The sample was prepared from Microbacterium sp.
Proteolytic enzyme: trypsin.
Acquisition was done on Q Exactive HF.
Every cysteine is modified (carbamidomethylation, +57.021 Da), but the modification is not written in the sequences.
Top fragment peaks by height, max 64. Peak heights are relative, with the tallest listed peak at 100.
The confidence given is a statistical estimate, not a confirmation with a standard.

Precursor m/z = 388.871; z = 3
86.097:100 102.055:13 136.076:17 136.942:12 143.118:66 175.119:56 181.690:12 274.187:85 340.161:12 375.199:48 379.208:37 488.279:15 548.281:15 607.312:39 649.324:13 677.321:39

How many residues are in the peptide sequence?
9 residues in total.

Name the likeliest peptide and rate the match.
LRDYELAER
Estimated probability: 99%

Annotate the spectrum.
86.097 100 imm L/I
102.055 13 imm E
136.076 17 imm Y
136.942 12 ?
143.118 66 ?
175.119 56 y1
181.690 12 ?
274.187 85 ?
340.161 12 ?
375.199 48 y3
379.208 37 ?
488.279 15 y4
548.281 15 b4
607.312 39 ?
649.324 13 a5
677.321 39 b5